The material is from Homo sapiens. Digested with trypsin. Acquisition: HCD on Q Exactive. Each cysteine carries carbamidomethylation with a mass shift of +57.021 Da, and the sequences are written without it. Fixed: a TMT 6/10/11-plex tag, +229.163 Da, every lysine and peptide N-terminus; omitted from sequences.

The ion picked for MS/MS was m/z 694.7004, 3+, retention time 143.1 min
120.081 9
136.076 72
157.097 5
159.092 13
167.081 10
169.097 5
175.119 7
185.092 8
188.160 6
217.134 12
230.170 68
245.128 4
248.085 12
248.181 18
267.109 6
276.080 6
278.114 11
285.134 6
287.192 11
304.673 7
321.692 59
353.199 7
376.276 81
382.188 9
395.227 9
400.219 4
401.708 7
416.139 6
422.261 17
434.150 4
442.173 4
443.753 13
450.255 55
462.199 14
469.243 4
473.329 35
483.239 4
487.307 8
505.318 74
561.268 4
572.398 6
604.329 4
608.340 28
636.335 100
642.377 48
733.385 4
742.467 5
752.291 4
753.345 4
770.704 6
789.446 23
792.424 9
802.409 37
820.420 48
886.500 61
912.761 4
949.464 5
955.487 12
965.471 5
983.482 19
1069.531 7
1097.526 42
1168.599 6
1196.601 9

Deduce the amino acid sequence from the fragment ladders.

Charge 3+ and m/z 694.7004 put the neutral mass of the precursor at 2081.079 Da.

The y series is read from the C-terminus and starts from water plus a proton (19.018):
y1 376.276: +357.258 = K(+229.16)
y2 505.318: +129.042 = E
y3 642.377: +137.059 = H
y4 789.446: +147.069 = F
y5 886.500: +97.054 = P
Gap between the last y ion and the whole peptide (MH+): 1195.59 = a gap (residues unknown)

b ions: N-terminus first, starting mass one proton (1.007):
b1 287.192: +286.185 = G with the terminal +229.16
b2 450.255: +163.063 = Y
b3 636.335: +186.080 = W
b4 733.385: +97.050 = P
b5 820.420: +87.035 = S
b6 983.482: +163.062 = Y
b7 1097.526: +114.044 = N
b8 1196.601: +99.075 = V

The matching sequence is GYWPSYNVPFHEK, which has a calculated mass of 2081.078 Da.

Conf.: 99%
Peaks accounted for: [(120.081, "imm. F"), (136.076, "imm. Y"), (157.097, "internal PS-28"), (159.092, "imm. W"), (167.081, "internal PS-18"), (185.092, "internal PS"), (217.134, "internal PF-28"), (230.170, "tag ion"), (245.128, "internal PF"), (267.109, "internal HE"), (278.114, "internal YN"), (285.134, "internal FH"), (287.192, "b1"), (321.692, "y3^2"), (376.276, "y1"), (382.188, "internal PFH"), (395.227, "y4^2"), (422.261, "a2"), (443.753, "y5^2"), (450.255, "b2"), (462.199, "internal PSYN"), (487.307, "y2-18"), (505.318, "y2"), (561.268, "internal PSYNV"), (608.340, "a3"), (636.335, "b3"), (642.377, "y3"), (733.385, "b4"), (789.446, "y4"), (792.424, "a5"), (802.409, "b5-18"), (820.420, "b5"), (886.500, "y5"), (955.487, "a6"), (965.471, "b6-18"), (983.482, "b6"), (1069.531, "a7"), (1097.526, "b7"), (1168.599, "a8"), (1196.601, "b8")]